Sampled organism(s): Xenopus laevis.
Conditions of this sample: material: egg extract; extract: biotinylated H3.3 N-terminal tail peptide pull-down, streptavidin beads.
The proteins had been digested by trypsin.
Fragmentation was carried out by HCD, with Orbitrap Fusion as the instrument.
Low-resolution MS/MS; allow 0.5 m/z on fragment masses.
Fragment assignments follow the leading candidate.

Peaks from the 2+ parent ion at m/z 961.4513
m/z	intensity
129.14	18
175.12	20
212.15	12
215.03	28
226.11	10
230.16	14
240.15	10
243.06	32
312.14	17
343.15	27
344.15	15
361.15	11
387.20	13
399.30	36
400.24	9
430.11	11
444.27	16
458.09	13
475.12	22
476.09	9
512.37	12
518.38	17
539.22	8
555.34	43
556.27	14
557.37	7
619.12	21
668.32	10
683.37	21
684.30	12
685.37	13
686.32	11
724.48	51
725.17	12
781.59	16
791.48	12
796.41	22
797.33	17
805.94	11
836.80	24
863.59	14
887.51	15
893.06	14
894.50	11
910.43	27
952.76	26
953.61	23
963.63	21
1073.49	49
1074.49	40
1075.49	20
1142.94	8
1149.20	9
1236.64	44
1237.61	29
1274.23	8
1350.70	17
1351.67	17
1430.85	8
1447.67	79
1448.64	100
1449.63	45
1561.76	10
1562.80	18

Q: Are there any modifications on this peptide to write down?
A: No, nothing to report.

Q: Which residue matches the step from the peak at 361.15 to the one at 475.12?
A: The gap comes to 113.97. The residue that fits is asparagine (N), residue mass 114.04.

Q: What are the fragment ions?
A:
- y1+ +R, 175.12
- y2+ +H, 312.14
- y3+ +S, 399.30
- y5+ +GV, 555.34
- y6+ +Q, 683.37
- y7+ +L, 796.41
- y8+ +N, 910.43
- y9+ +Y, 1073.49
- y10+ +Y, 1236.64
- y11+ +N, 1350.70
- y12+ +P, 1447.67
- y12++, 724.48
- y13+ +N, 1561.76
- y13++, 781.59
- b3+ +MTQ, 361.15
- b4+ +N, 475.12
- b6+ +PN, 686.32
- b2-H2O+, 215.03
- b3-H2O+, 343.15
- b4-NH3+, 458.09
- b6-H2O+, 668.32
- p-H2O++, 952.76
- y3+ M+1, 400.24
- b4+ M+1, 476.09
- y5+ M+1, 556.27
- y6+ M+1, 684.30
- y9+ M+1, 1074.49
- y10+ M+1, 1237.61
- y11+ M+1, 1351.67

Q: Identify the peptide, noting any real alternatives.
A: MTQNPNYYNLQGVSHR (prob. 0.99)

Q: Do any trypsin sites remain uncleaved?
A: No, none.

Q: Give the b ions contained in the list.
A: b3, b4 and b6.